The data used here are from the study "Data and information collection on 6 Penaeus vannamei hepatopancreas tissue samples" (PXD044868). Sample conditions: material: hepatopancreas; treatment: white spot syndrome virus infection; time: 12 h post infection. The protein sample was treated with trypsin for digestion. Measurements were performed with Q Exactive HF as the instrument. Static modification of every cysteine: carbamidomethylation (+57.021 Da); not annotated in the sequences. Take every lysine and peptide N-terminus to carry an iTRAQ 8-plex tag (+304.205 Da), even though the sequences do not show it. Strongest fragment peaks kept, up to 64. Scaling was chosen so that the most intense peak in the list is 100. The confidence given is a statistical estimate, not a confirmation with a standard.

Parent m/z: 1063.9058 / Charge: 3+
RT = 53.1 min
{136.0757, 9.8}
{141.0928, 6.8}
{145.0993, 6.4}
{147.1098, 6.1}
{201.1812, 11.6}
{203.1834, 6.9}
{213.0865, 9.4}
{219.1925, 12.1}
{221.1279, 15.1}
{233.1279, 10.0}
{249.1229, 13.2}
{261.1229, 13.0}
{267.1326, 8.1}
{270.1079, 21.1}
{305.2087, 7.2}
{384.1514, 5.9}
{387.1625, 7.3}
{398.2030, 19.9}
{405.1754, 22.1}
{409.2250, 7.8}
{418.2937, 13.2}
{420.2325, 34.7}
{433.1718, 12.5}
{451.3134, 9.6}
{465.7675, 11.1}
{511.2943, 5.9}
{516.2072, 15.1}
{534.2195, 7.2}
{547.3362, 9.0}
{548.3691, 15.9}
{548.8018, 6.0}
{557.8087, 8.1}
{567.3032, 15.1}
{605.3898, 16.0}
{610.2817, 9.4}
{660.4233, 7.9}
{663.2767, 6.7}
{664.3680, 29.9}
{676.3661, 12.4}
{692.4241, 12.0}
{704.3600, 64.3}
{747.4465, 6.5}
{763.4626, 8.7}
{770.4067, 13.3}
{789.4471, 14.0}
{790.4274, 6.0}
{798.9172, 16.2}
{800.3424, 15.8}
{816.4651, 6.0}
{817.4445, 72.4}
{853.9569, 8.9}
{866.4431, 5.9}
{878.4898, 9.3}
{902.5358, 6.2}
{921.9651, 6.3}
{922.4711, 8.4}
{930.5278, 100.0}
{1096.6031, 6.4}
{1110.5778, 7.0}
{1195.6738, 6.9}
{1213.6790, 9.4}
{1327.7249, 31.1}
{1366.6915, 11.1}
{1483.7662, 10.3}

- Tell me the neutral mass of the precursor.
  Result 3188.696 Da; calc: (m/z − 1.00728) × 3.

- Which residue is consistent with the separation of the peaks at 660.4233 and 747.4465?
  The gap amounts to 87.0232; the matching residue is serine (S) at residue mass 87.0320.

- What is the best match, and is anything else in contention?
  IELSSSTQTDINLPYLTMDASGPK, probability 90%

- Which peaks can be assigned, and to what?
  - 605.3898: y3
- 548.3691: y2
- 418.2937: b1
- 692.4241: y4
- 1366.6915: b10
- 1483.7662: y11
- 136.0757: immonium Y
- 451.3134: y1
- 878.4898: y6
- 547.3362: b2
- 763.4626: y5
- 660.4233: b3
- 305.2087: whole tag
- 1110.5778: y8
- 747.4465: b4
- 816.4651: b5-H2O
- 790.4274: y12-NH3++

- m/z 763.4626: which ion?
  m/z 763.4626, ion y5, the last 5 residues (ASGPK), charge 1+.